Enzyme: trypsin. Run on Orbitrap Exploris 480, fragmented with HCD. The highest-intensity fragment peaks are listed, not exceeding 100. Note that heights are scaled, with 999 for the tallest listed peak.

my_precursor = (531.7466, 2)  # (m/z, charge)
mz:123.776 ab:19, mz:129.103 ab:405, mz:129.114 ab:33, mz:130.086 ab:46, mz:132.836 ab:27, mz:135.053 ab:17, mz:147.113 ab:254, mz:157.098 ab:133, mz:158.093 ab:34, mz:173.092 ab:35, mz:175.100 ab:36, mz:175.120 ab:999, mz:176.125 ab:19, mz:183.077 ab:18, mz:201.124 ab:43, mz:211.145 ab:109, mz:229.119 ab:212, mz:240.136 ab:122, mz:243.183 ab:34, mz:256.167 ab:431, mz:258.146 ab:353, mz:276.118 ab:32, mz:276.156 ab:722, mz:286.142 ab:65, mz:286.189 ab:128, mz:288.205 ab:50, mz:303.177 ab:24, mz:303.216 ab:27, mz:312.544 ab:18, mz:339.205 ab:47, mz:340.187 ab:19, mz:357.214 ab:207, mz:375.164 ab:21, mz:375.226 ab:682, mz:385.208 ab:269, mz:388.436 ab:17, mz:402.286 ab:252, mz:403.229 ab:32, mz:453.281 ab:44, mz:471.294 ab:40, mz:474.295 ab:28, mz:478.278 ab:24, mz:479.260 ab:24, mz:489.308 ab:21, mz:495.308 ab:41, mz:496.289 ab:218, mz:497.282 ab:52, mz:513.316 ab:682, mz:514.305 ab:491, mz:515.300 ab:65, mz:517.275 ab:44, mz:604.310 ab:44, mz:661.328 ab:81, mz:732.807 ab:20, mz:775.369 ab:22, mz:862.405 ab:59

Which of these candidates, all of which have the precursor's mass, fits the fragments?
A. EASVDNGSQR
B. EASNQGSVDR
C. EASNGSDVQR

C.

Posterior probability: 99%
Peak labels:
- imm R, 129.11
- y1-NH3, 158.09
- a2, 173.09
- y1, 175.12
- b2-H2O, 183.08
- y2, 303.18
- y4, 517.28
- y5, 604.31
- y6, 661.33
- y7, 775.37
- y8, 862.41